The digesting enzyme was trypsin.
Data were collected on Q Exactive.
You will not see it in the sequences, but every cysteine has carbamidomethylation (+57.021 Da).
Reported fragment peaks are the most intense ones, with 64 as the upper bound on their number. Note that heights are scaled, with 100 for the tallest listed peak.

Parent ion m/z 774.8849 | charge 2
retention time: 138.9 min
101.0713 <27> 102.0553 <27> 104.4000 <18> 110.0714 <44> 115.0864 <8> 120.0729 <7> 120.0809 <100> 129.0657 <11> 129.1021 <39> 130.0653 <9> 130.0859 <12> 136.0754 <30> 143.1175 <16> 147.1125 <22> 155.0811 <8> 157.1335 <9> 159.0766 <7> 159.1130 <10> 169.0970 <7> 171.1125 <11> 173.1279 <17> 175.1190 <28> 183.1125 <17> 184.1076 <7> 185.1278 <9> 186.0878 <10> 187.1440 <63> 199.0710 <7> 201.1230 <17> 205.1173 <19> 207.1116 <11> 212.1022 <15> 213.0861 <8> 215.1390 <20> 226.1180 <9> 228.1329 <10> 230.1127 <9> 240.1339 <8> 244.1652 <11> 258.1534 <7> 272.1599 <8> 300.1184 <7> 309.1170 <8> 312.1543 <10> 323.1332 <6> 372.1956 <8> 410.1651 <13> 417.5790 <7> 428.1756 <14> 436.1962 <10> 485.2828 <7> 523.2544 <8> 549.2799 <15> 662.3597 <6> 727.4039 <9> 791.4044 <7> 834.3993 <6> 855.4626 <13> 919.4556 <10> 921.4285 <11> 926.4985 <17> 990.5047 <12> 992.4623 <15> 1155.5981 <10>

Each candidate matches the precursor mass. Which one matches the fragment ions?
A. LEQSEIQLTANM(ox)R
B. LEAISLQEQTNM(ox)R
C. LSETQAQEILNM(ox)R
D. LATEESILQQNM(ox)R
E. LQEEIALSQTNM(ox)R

C.

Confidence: very strong, 99%
Peak labels: {"Imm-Q": 101.0713, "Imm-E": 102.0553, "a2": 173.1279, "y1": 175.1190, "b2-H2O": 183.1125, "b2": 201.1230, "y2-CH4SO": 258.1534, "b3-H2O": 312.1543, "y3-CH4SO": 372.1956, "y3": 436.1962, "y4-CH4SO": 485.2828, "y4": 549.2799, "y5": 662.3597, "y6-CH4SO": 727.4039, "y6": 791.4044, "y7-CH4SO": 855.4626, "y7": 919.4556, "y8-CH4SO": 926.4985, "y8": 990.5047}